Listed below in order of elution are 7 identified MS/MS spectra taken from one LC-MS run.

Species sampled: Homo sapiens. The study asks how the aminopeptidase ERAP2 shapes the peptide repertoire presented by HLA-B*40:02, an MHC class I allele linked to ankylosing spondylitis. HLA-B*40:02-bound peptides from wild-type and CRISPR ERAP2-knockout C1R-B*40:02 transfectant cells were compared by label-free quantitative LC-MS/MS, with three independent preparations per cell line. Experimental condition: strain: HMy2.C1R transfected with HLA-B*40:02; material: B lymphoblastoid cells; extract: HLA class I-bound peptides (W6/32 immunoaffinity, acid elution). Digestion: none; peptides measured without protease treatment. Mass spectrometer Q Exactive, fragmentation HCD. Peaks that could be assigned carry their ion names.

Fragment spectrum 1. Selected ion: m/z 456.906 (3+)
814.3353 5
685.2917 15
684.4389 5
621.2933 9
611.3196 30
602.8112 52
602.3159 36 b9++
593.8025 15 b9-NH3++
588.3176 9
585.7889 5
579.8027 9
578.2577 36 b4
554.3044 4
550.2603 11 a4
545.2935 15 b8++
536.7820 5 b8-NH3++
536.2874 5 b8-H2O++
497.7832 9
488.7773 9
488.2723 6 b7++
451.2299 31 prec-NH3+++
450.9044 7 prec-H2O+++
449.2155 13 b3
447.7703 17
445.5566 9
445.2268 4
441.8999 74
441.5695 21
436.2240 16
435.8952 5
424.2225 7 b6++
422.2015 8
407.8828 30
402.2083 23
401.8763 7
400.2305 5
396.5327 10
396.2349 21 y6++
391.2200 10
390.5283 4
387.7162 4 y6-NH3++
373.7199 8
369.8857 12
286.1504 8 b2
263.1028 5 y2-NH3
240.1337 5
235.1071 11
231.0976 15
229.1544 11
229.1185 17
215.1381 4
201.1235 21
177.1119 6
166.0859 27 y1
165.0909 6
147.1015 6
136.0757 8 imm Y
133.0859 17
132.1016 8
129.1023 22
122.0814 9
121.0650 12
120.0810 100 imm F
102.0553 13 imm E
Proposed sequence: REYELRKNNF
Certainty: confident, 99%
Other candidates: none found
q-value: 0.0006
Protein match: Large ribosomal subunit protein uL5 (RPL11, P62913)

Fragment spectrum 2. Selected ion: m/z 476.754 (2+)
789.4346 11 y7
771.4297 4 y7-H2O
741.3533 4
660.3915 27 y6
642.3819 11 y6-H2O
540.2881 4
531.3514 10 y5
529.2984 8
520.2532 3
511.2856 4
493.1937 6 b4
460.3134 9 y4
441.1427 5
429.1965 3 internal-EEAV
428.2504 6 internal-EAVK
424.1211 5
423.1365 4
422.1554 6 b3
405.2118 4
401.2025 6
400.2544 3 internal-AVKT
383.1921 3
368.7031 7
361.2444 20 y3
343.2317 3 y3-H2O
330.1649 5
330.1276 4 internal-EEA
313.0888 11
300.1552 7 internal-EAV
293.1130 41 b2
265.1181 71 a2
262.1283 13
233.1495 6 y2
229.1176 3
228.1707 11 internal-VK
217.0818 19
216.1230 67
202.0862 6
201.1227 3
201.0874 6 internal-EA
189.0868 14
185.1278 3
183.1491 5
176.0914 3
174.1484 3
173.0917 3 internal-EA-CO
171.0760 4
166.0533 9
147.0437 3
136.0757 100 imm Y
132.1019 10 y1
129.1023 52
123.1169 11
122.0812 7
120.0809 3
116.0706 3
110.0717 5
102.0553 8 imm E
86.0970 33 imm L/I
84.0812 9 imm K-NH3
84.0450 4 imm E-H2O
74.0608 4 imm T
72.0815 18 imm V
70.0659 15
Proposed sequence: YEEAVKTL
Certainty: confident, 99%
Other candidates: none found
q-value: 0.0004
Protein match: U3 small nucleolar RNA-associated protein 6 homolog (UTP6, Q9NYH9)

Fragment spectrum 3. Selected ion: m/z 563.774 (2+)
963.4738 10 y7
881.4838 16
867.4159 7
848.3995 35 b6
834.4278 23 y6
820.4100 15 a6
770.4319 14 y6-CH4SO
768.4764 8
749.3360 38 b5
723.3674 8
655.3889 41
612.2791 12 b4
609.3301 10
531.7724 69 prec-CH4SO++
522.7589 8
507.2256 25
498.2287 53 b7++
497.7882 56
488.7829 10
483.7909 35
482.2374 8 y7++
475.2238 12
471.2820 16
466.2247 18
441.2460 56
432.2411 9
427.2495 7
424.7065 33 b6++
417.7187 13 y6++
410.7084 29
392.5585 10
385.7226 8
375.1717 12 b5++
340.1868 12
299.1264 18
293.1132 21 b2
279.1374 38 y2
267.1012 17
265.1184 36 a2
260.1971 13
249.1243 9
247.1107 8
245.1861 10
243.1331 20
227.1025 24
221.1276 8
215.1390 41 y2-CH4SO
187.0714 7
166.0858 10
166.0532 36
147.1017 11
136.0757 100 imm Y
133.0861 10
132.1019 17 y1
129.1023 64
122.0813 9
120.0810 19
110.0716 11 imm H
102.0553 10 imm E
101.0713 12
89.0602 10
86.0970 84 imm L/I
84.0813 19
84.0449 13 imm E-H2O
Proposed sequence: YEYRHVM(ox)L
Certainty: confident, 99%
Other candidates: none found
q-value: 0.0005
Protein match: Cyclin-dependent kinases regulatory subunit 2 (CKS2, P33552)

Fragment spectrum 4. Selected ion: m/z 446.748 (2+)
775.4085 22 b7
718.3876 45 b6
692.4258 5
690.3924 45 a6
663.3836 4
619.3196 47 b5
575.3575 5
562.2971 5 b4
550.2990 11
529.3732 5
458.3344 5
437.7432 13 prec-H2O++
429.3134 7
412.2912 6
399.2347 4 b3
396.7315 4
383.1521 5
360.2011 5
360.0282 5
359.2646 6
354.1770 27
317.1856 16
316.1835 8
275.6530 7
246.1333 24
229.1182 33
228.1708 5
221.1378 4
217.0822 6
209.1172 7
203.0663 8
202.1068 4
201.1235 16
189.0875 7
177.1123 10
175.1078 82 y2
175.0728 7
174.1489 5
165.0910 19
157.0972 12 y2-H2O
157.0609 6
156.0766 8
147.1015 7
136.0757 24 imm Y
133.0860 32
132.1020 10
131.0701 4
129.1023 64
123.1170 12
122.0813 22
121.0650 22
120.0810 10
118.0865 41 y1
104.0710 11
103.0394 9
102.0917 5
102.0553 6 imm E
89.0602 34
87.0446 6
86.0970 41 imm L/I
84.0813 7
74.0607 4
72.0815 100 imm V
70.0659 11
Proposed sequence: RELYGVGV
Certainty: probable, 95%
Other candidates: none found
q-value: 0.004
Protein match: Replication factor C subunit 3 (RFC3, P40938)

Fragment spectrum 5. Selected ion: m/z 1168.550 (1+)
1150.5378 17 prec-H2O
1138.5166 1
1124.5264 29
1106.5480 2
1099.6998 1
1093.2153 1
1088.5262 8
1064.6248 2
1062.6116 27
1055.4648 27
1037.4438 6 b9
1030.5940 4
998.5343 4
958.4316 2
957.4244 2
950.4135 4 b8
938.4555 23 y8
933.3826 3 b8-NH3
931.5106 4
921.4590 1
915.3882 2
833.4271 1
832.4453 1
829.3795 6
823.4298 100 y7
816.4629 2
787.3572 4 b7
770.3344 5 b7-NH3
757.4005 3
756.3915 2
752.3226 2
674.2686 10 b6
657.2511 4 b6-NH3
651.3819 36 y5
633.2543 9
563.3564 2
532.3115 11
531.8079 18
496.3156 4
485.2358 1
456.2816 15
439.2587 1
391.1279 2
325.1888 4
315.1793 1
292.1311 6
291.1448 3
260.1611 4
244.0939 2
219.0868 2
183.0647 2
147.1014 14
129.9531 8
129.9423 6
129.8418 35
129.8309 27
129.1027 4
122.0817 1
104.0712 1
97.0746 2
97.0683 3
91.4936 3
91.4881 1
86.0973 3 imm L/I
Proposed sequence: TEDGDRLYSL
Certainty: confident, 99%
Other candidates: none found
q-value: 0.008
Protein match: Centromere/kinetochore protein zw10 homolog (ZW10, O43264)

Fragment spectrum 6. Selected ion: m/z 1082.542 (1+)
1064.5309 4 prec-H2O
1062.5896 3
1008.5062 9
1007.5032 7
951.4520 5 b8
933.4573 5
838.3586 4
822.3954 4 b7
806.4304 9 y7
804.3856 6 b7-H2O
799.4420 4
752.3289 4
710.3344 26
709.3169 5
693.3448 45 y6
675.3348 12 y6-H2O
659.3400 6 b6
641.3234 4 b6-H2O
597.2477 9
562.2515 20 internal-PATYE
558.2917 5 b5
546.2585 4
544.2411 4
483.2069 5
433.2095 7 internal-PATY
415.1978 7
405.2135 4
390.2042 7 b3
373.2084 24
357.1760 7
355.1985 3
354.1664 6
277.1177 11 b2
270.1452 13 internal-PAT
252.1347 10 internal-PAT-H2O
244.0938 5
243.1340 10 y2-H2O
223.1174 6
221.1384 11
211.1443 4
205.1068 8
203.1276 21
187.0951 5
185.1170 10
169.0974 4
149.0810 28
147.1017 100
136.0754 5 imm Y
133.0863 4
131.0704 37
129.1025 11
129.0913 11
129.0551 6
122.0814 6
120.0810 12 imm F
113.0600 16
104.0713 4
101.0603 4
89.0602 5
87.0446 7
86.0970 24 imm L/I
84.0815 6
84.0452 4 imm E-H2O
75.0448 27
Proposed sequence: FELPATYEI
Certainty: confident, 99%
Other candidates: none found
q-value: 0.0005
Protein match: Polyamine-transporting ATPase 13A3 (ATP13A3, Q9H7F0)

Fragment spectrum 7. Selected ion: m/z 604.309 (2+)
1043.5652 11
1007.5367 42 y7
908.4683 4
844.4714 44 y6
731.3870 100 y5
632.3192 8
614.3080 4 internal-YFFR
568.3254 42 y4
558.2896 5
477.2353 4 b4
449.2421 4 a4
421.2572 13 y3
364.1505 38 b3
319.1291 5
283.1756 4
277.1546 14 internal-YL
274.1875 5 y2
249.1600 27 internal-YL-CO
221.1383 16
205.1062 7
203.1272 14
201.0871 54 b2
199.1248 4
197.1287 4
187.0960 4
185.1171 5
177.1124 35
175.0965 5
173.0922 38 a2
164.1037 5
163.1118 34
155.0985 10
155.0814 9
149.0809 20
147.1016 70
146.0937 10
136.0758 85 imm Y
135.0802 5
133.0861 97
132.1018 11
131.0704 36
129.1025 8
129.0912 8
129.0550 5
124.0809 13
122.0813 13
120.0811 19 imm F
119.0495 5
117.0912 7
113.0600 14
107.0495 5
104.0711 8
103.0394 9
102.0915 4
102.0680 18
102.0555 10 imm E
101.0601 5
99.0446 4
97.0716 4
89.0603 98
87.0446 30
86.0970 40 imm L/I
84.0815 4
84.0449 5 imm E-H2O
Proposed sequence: AEYLYFFRV
Certainty: confident, 99%
Other candidates: none found
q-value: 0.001
Protein match: Eukaryotic translation initiation factor 3 subunit E (EIF3E, P60228)